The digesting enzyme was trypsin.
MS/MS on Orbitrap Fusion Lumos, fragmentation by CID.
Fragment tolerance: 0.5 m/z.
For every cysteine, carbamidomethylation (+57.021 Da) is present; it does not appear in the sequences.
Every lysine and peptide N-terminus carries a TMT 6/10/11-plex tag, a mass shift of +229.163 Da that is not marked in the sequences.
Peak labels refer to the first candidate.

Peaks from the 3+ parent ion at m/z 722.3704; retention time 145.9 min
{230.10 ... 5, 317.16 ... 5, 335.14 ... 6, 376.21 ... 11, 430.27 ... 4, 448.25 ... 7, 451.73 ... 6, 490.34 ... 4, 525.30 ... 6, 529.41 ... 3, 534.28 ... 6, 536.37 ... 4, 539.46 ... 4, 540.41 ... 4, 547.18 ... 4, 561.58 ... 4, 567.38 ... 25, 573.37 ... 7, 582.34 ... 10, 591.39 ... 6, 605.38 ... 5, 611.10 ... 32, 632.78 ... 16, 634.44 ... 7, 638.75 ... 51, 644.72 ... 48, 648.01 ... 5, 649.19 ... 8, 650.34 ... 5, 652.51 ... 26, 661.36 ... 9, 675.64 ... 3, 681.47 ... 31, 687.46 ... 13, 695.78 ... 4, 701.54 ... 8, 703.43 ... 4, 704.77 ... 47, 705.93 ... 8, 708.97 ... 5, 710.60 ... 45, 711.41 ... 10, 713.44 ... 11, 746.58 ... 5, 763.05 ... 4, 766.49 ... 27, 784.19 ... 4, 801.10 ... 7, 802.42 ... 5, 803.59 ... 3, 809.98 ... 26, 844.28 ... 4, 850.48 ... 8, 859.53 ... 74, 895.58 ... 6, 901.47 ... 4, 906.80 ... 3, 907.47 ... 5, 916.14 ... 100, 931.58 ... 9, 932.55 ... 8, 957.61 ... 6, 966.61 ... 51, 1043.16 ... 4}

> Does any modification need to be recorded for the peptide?
No reportable modification.

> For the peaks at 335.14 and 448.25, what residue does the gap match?
The gap comes to 113.11. The residue that fits is leucine or isoleucine (L/I), residue mass 113.08.

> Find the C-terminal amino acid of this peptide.
Serine, i.e. S.

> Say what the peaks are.
y(3) (335.14), y(4) (448.25), y(5) (547.18), y(6) (634.44), y(9) (901.47), b(7)^2 (582.34), b(8)^2 (632.78), b(9)^2 (661.36), b(11)^2 (766.49), b(12)^2 (809.98), b(13)^2 (859.53), b(14)^2 (916.14), b(15)^2 (966.61), y(3)-H2O (317.16), y(4)-H2O (430.27), b(9)-H2O^2 (652.51)

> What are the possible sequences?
{"REEEEFNTGPLSVLTQS": "99%"}

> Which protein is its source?
Small nuclear ribonucleoprotein Sm D2 (SNRPD2, P62316), residues 19 to 35.

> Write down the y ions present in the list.
y3, y4, y5, y6 and y9.